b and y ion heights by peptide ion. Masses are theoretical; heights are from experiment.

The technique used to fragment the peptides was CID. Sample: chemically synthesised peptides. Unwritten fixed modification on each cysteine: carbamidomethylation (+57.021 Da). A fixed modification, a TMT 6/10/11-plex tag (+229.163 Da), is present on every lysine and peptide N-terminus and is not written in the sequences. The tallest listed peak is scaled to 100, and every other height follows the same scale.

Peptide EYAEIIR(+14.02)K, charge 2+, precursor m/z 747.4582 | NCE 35
    m=359.213;h=31 b_1
    m=376.276;h=55 y_1
    m=386.784;h=6 y_4++
    m=486.824;h=3 y_6++
    m=522.276;h=19 b_2
    m=546.393;h=9 y_2
    m=559.824;h=17 b_7++
    m=568.355;h=100 y_7++
    m=593.313;h=17 b_3
    m=659.477;h=12 y_3
    m=722.356;h=39 b_4
    m=772.561;h=25 y_4
    m=835.440;h=23 b_5
    m=901.603;h=11 y_5
    m=948.524;h=21 b_6
    m=972.640;h=19 y_6
    m=1118.641;h=15 b_7
    m=1135.704;h=32 y_7

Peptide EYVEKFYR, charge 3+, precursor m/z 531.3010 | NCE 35
    m=175.119;h=13 y_1
    m=338.182;h=3 y_2
    m=359.213;h=11 b_1
    m=421.758;h=56 y_4++
    m=485.251;h=4 y_3
    m=486.279;h=6 y_5++
    m=554.326;h=42 b_5++
    m=617.345;h=40 y_7++
    m=621.345;h=11 b_3
    m=627.860;h=95 b_6++
    m=709.392;h=100 b_7++
    m=750.387;h=20 b_4
    m=842.509;h=1 y_4

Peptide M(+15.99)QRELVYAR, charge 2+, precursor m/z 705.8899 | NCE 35
    m=246.156;h=6 y_2
    m=377.206;h=12 b_1
    m=409.219;h=29 y_3
    m=452.250;h=6 b_5++
    m=453.761;h=6 y_7++
    m=501.784;h=24 b_6++
    m=505.264;h=12 b_2
    m=508.288;h=24 y_4
    m=517.791;h=35 y_8++
    m=583.315;h=29 b_7++
    m=618.834;h=41 b_8++
    m=621.372;h=100 y_5
    m=661.365;h=76 b_3
    m=750.414;h=35 y_6
    m=790.408;h=35 b_4
    m=903.492;h=6 b_5
    m=906.516;h=12 y_7
    m=1002.560;h=18 b_6
    m=1034.574;h=18 y_8
    m=1165.624;h=6 b_7
    m=1236.661;h=65 b_8

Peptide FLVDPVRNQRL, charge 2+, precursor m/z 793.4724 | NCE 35
    m=377.239;h=3 b_1
    m=441.767;h=7 y_7++
    m=490.323;h=4 b_2
    m=530.305;h=1 y_4
    m=589.391;h=4 b_3
    m=704.418;h=100 b_4
    m=727.925;h=12 b_10++
    m=785.474;h=2 y_6
    m=882.527;h=67 y_7
    m=997.554;h=1 y_8

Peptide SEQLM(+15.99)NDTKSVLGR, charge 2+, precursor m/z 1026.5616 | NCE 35
    m=444.293;h=2 y_4
    m=446.245;h=9 b_2
    m=574.303;h=4 b_3
    m=687.387;h=6 b_4
    m=803.943;h=9 y_12++
    m=834.423;h=7 b_5
    m=910.995;h=9 b_12++
    m=939.506;h=4 b_13++
    m=948.466;h=13 b_6
    m=989.630;h=100 y_7
    m=1063.493;h=43 b_7
    m=1104.657;h=4 y_8
    m=1218.700;h=9 y_9
    m=1365.736;h=4 y_10
    m=1478.820;h=4 y_11
    m=1521.798;h=4 b_9
    m=1606.878;h=9 y_12
    m=1608.830;h=4 b_10
    m=1820.983;h=6 b_12
    m=1878.004;h=7 b_13

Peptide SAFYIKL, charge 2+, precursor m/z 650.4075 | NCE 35
    m=317.202;h=18 b_1
    m=388.239;h=22 b_2
    m=456.791;h=2 y_5++
    m=489.360;h=37 y_2
    m=492.310;h=1 y_6++
    m=535.308;h=36 b_3
    m=584.860;h=100 b_6++
    m=602.444;h=67 y_3
    m=698.371;h=39 b_4
    m=765.507;h=40 y_4
    m=811.455;h=32 b_5
    m=912.576;h=45 y_5
    m=983.613;h=29 y_6

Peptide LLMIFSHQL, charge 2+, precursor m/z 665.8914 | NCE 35
    m=242.629;h=4 y_4++
    m=260.160;h=2 y_2
    m=343.254;h=2 b_1
    m=397.219;h=3 y_3
    m=456.338;h=2 b_2
    m=484.251;h=2 y_4
    m=536.315;h=11 b_7++
    m=587.379;h=6 b_3
    m=600.344;h=100 b_8++
    m=631.320;h=4 y_5
    m=700.463;h=5 b_4
    m=847.531;h=7 b_5
    m=934.563;h=11 b_6
    m=988.528;h=1 y_8
    m=1071.622;h=7 b_7